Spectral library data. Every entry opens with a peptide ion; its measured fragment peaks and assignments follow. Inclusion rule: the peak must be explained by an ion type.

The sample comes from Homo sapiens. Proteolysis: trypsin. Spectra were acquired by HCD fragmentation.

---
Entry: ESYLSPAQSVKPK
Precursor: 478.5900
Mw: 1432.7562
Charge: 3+
mz_values: [129.102, 136.076, 244.166, 427.758, 471.275, 147.113, 102.055, 226.154, 558.359, 130.086, 101.071, 686.419, 854.506, 418.752, 297.156, 199.071, 217.081]
intensity_values: [10000, 7397, 3003, 2585, 1869, 1536, 1444, 1270, 1019, 995, 906, 663, 662, 652, 637, 635, 390]
ion: ["y1-H2O", "Imm-Y", "y2", "y8++", "y9++", "y1", "a1", "y2-H2O", "y5", "y1-NH3", "Imm-Q", "y6", "y8", "y8-H2O++", "int PAQ", "b2-H2O", "b2"]
Conf.: 0.90

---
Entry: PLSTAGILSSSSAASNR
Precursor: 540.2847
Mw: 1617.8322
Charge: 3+
mz_values: [447.230, 605.299, 518.268, 866.394, 692.332, 640.366, 779.364, 183.149, 527.283, 175.119, 622.360, 376.193, 612.372, 509.273, 157.061, 175.071, 211.144, 129.066, 201.123, 298.176, 101.071, 147.076, 979.473, 470.257, 173.128, 159.076, 753.443, 183.112, 317.145, 381.213, 131.081, 343.198]
intensity_values: [10000, 8682, 8101, 7896, 7461, 7241, 5337, 4917, 4590, 4407, 4128, 3726, 3325, 2898, 2379, 2206, 2118, 1934, 1857, 1848, 1506, 1458, 1445, 1427, 1362, 1290, 1288, 1271, 1115, 981, 969, 962]
ion: ["y4", "y6", "y5", "y9", "y7", "b7", "y8", "a2", "b6", "y1", "b7-H2O", "y3", "a7", "b6-H2O", "int SS-H2O", "int SS", "b2", "int AG", "int LS", "b3", "int AG-CO", "int SS-CO", "y10", "b5", "int LS-CO", "int SA", "b8", "int LS-H2O", "int STAG", "b4-H2O", "int SA-CO", "int TAGI"]
Conf.: 0.99

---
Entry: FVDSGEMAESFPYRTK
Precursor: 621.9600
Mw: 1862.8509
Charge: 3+
mz_values: [120.081, 219.149, 129.102, 664.375, 898.472, 136.076, 1027.515, 102.055, 811.436, 247.144, 104.053, 147.113, 809.856, 1229.609, 130.086, 809.356, 1098.541]
intensity_values: [10000, 3975, 3608, 2742, 2335, 2008, 1383, 711, 651, 624, 615, 599, 564, 521, 479, 461, 415]
ion: ["Imm-F", "a2", "y1-H2O", "y5", "y7", "Imm-Y", "y8", "Imm-E", "y6", "b2", "Imm-M", "y1", "y14++ iso1", "y10", "y1-NH3", "y14++", "y9"]
Conf.: 0.99